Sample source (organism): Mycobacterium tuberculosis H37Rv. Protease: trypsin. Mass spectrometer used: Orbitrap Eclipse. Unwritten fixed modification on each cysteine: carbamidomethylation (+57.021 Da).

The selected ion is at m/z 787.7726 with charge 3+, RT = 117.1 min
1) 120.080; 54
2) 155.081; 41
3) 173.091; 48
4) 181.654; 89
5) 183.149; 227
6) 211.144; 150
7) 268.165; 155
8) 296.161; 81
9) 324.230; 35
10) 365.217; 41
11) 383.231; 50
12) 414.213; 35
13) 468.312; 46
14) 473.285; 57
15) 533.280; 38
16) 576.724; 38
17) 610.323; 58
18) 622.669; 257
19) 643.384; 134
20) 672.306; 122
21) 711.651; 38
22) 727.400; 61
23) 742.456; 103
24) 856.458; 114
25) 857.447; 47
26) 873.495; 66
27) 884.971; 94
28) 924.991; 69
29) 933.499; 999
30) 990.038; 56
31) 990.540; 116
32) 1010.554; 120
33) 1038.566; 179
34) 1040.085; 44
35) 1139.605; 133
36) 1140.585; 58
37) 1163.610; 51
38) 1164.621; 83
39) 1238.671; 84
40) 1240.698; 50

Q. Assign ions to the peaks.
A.
mz,ion
473.285,y4
643.384,y6 +GI
742.456,y7 +V
873.495,y8 +M
1139.605,y10 +EH
1238.671,y11 +V
856.458,y16^2
884.971,y17^2 +G
933.499,y18^2 +P
990.038,y19^2 +L
1038.566,y20^2 +P
173.091,b2 +AT
383.231,b4 +LP
1010.554,b11
924.991,y18-NH3^2
155.081,b2-H2O
268.165,b3-H2O
365.217,b4-H2O
183.149,int(LP-CO)
211.144,int(LP)
324.230,int(LPL)
990.540,y19^2 M+1

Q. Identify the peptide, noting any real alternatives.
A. ATLPLPGGTTTLVEHMVGILGQR (0.99)